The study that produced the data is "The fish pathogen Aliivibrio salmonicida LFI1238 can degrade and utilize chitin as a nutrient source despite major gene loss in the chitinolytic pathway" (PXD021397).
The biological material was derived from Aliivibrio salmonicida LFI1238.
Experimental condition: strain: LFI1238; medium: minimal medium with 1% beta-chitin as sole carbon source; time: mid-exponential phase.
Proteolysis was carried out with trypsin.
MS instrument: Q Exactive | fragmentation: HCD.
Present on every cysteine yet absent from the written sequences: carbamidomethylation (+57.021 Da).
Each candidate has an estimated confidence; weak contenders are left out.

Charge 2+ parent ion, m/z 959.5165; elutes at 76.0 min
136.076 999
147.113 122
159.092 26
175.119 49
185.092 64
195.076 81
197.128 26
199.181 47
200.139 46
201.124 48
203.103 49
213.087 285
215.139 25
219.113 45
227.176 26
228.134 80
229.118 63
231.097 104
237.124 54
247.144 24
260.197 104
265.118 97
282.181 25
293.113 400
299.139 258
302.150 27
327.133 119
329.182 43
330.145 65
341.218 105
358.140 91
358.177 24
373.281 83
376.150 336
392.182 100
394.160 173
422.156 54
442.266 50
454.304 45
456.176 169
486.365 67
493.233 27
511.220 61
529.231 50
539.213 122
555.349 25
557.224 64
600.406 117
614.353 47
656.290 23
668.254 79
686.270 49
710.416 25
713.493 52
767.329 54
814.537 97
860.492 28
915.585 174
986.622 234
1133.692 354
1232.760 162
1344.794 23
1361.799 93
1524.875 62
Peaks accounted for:
| m/z | ion |
|---|---|
| 147.113 | y1 |
| 260.197 | y2 |
| 373.281 | y3 |
| 486.365 | y4 |
| 600.406 | y5 |
| 713.493 | y6 |
| 814.537 | y7 |
| 915.585 | y8 |
| 986.622 | y9 |
| 1133.692 | y10 |
| 1232.760 | y11 |
| 1361.799 | y12 |
| 1524.875 | y13 |
| 231.097 | b2 |
| 394.160 | b3 |
| 557.224 | b4 |
| 686.270 | b5 |
| 213.087 | b2-H2O |
| 376.150 | b3-H2O |
| 539.213 | b4-H2O |
| 668.254 | b5-H2O |
| 767.329 | b6-H2O |
| 203.103 | a2 |
| 529.231 | a4 |
| 197.128 | int TL-H2O |
| 199.181 | int LL-CO |
| 200.139 | int LN-CO |
| 201.124 | int EV-CO |
| 215.139 | int TL |
| 219.113 | int FA |
| 227.176 | int LL |
| 228.134 | int LN |
| 229.118 | int EV |
| 237.124 | int TY-CO |
| 247.144 | int VF |
| 265.118 | int TY |
| 293.113 | int YE |
| 299.139 | int YY-CO |
| 327.133 | int YY |
| 329.182 | int TLN |
| 341.218 | int LNL |
| 392.182 | int YEV |
| 442.266 | int TLNL |
| 454.304 | int LNLL |
| 456.176 | int YYE |
| 136.076 | imm(Y) |
Peptide: ETYYEVFATTLNLLIK
Estimated confidence: near certain, 99%
Error: +2.6 ppm
Residues whose order the peaks leave open: E1-T2